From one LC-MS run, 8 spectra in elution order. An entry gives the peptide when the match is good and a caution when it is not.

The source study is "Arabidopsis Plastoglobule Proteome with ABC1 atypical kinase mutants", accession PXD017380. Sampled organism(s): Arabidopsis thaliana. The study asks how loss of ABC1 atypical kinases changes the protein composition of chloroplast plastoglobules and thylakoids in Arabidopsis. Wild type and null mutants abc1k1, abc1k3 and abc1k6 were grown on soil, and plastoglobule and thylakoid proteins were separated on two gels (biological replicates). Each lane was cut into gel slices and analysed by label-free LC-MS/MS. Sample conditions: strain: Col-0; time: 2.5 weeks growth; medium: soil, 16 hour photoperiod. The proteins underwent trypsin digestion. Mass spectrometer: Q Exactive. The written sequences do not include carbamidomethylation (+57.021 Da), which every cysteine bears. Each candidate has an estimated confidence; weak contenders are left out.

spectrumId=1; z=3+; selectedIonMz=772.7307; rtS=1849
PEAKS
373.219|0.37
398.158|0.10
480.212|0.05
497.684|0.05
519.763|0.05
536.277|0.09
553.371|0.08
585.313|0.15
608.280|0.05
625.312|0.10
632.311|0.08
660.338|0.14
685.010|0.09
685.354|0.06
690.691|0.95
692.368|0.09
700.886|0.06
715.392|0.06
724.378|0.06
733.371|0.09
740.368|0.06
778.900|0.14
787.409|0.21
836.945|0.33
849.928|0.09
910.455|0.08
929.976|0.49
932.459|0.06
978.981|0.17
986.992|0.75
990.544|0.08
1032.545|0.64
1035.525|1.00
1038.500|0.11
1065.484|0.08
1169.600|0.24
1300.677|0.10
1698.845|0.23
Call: VFPNGEVQYLHPKDGVYPEK
ID confidence: 90%
Explained peaks:
y4: 536.277
internal-PKDGVY: 660.338
y6: 692.368
y13-NH3++: 778.900
y13++: 787.409
y14++: 836.945
y16++: 929.976
y17++: 986.992
y9: 1032.545
y18++: 1035.525
y10: 1169.600

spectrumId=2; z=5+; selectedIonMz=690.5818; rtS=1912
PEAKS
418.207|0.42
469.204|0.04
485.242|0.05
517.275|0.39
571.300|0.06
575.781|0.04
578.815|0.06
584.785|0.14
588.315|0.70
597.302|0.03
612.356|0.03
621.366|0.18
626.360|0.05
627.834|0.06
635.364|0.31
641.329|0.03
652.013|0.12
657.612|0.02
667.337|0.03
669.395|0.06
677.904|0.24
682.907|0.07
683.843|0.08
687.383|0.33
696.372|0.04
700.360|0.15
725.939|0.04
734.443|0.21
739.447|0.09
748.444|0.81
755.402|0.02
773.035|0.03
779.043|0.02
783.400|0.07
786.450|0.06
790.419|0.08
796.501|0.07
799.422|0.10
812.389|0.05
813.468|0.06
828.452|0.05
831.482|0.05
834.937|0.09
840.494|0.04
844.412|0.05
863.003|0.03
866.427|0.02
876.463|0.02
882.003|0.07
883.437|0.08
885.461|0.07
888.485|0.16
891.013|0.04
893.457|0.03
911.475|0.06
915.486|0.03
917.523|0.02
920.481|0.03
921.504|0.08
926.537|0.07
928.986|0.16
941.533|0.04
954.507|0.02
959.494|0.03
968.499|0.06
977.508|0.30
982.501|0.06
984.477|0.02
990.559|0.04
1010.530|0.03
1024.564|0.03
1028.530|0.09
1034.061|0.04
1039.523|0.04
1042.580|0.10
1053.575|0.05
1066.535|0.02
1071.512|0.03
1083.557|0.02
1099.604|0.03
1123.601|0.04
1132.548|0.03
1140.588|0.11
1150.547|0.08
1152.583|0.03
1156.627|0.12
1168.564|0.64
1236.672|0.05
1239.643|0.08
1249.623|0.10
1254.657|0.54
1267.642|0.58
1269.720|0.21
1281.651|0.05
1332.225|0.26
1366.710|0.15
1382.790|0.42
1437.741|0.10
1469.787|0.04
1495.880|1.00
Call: IKEAEEKTLGGILLPSTAQSKPQGGEVVAVGEGR
ID confidence: 99%
Explained peaks:
y4: 418.207
internal-PQGGE: 469.204
internal-PSTAQ: 485.242
y5: 517.275
b5: 571.300
b11++: 578.815
y6: 588.315
b12-H2O++: 626.360
y13++: 627.834
b12++: 635.364
y20+++: 652.013
b13-H2O++: 682.907
y7: 687.383
b6: 700.360
b14-H2O++: 739.447
b14++: 748.444
y8: 786.450
y16-H2O++: 790.419
y16++: 799.422
b7: 828.452
b16-H2O++: 831.482
y17++: 834.937
b16++: 840.494
y18-H2O++: 876.463
b17-H2O++: 882.003
y18++: 885.461
b26+++: 888.485
b17++: 891.013
b8-H2O: 911.475
y9: 915.486
b18-H2O++: 917.523
y19-NH3++: 920.481
b27+++: 921.504
b18++: 926.537
y19++: 928.986
b28+++: 954.507
y20-H2O++: 968.499
y20++: 977.508
b19++: 990.559
b9-H2O: 1024.564
b20++: 1034.061
b9: 1042.580
b10: 1099.604
y12-NH3: 1140.588
b11: 1156.627
y13: 1254.657
b12: 1269.720
b26++: 1332.225
b13: 1382.790
y15: 1469.787
b14: 1495.880

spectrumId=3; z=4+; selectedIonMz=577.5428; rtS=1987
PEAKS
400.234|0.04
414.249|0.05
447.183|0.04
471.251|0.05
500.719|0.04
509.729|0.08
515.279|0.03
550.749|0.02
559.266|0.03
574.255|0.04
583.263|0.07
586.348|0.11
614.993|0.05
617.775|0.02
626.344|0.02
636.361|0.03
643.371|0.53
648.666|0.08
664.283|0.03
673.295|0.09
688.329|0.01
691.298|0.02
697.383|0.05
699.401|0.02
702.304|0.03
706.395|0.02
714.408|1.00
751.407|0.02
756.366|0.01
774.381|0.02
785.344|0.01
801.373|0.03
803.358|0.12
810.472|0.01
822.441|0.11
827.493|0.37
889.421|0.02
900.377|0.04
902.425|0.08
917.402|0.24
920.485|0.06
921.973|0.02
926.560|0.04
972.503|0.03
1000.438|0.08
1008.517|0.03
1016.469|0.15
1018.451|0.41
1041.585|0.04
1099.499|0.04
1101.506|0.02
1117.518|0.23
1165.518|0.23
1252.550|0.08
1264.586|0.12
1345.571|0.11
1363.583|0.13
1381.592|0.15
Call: ESFTNTRAETEDVIAGWRPK
ID confidence: 90%
Explained peaks:
y7++: 414.249
b4-H2O: 447.183
internal-AGWR: 471.251
b9-H2O++: 509.729
y4: 586.348
y16+++: 614.993
y5-NH3: 626.344
y5: 643.371
y17+++: 648.666
b12++: 691.298
y6-NH3: 697.383
y6: 714.408
y7-NH3: 810.472
y7: 827.493
b8-H2O: 889.421
y16++: 921.973
y8: 926.560
y17++: 972.503
b9-H2O: 1018.451
y9: 1041.585
b12-H2O: 1363.583
b12: 1381.592

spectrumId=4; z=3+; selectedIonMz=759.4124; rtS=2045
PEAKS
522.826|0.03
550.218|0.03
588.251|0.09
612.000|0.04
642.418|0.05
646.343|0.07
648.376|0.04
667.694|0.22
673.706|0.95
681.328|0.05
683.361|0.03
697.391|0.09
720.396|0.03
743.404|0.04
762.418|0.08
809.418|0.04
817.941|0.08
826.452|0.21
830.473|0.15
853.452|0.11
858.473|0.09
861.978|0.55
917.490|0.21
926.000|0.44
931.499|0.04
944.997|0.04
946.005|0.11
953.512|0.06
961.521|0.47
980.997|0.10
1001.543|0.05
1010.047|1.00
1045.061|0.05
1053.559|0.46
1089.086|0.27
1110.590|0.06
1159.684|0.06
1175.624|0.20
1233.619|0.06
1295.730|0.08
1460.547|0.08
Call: VASPAQAQEVHDELRKWLAK
ID confidence: 90%
Explained peaks:
y10++: 648.376
y12++: 762.418
y13-NH3++: 817.941
y13++: 826.452
y14-NH3++: 853.452
y14++: 861.978
y15-NH3++: 917.490
y15++: 926.000
y16++: 961.521
y17-NH3++: 1001.543
y17++: 1010.047
y18-NH3++: 1045.061
y18++: 1053.559
y19++: 1089.086
y10: 1295.730

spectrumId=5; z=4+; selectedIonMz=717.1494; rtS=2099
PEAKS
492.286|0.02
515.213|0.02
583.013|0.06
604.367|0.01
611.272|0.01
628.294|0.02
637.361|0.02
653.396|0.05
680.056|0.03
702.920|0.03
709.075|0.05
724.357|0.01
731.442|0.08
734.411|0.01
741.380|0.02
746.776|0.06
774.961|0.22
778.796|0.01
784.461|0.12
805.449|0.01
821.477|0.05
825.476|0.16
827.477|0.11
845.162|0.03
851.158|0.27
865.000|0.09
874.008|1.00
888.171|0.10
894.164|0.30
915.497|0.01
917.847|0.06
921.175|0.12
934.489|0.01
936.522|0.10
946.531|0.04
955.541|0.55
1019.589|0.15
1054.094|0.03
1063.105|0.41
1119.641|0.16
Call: NAEAELLSKYPTSGVVLRPGFIYGKR
ID confidence: 99%
Explained peaks:
internal-LSKY: 492.286
b5: 515.213
y16+++: 583.013
b6-NH3: 611.272
b6: 628.294
y17+++: 637.361
y11++: 653.396
y18+++: 680.056
y19+++: 709.075
b7-NH3: 724.357
y13++: 731.442
b7: 741.380
y20+++: 746.776
y14++: 774.961
y21+++: 784.461
y15++: 825.476
y22+++: 827.477
y23+++: 851.158
y16-H2O++: 865.000
y16++: 874.008
y24+++: 894.164
y25+++: 917.847
y17-H2O++: 946.531
y17++: 955.541
y18++: 1019.589
y19-H2O++: 1054.094
y19++: 1063.105
y20++: 1119.641

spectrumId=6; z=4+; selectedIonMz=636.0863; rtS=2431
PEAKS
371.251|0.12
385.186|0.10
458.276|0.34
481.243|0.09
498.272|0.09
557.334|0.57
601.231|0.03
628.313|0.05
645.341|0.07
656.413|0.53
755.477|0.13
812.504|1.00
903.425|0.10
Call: AGANALFEELNNGSNNIGVVVSPVR
ID confidence: 90%
Explained peaks:
b5: 385.186
y4: 458.276
b6-NH3: 481.243
b6: 498.272
b7-NH3: 628.313
b7: 645.341
y6: 656.413
y7: 755.477
y8: 812.504
b9: 903.425

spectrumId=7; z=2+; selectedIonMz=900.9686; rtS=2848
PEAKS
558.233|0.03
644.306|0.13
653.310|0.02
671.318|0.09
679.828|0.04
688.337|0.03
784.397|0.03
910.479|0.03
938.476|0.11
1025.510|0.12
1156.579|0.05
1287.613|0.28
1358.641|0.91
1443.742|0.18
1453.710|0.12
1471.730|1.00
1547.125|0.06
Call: MSLEQVLHSFDALPLT
ID confidence: 90%
Explained peaks:
b11++: 644.306
b6-NH3: 671.318
b12++: 679.828
b6: 688.337
b7-NH3: 784.397
a8: 910.479
b8: 938.476
b9: 1025.510
b11: 1287.613
b12: 1358.641
a13: 1443.742
b13-H2O: 1453.710
b13: 1471.730

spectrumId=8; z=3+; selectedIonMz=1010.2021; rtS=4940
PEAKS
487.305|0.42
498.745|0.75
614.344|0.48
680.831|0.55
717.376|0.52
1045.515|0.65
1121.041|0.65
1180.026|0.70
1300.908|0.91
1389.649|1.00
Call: AVAVLKGTSDVEGVVTLTQDDSGPTTVNVR
ID confidence: 60%
Explained peaks:
y4: 487.305
b13++: 614.344
y10: 1045.515
y13: 1389.649